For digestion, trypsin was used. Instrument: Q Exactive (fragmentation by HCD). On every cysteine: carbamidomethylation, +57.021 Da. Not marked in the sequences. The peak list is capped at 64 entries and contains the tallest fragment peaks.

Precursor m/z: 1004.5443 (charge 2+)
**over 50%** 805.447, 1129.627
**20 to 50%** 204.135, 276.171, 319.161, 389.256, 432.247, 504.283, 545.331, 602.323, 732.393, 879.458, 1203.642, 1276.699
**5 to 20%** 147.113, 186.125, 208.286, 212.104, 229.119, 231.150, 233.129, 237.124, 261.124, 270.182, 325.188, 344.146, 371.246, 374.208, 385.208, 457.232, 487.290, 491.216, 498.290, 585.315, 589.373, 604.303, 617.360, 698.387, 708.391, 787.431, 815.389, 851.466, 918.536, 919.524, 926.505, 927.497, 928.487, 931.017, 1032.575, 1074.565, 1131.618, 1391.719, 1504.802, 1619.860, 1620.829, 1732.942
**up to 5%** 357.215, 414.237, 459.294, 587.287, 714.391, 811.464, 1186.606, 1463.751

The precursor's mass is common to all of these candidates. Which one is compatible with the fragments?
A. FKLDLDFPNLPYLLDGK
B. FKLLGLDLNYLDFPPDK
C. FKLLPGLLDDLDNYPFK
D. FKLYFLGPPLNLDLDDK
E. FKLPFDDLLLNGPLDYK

A

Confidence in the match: confident
Peak identities: y7 at 805.447, y10 at 1129.627, b2 at 276.171, y2 at 204.135, y3 at 319.161, y11 at 1276.699, y4 at 432.247, b3 at 389.256, b10++ at 602.323, b6 at 732.393, b7 at 879.458, b4 at 504.283, y5 at 545.331, b10 at 1203.642, y12 at 1391.719, internal-LPY at 374.208, internal-PNL at 325.188, y8 at 918.536, b5 at 617.360, internal-PN at 212.104, y15 at 1732.942, y7-H2O at 787.431, internal-PY at 261.124, internal-PNLPYL at 698.387, b3-H2O at 371.246, y1 at 147.113, internal-LDLD at 457.232, internal-DLD at 344.146, internal-DLDF at 491.216, y13 at 1504.802, y9 at 1032.575, internal-LD at 229.119, internal-LPYL at 487.290, a5 at 589.373, a7 at 851.466, internal-PY-CO at 233.129, y6 at 708.391, y16++ at 931.017, y2-H2O at 186.125, b6-H2O at 714.391, b10-NH3 at 1186.606, internal-KLD at 357.215, y4-H2O at 414.237, b12 at 1463.751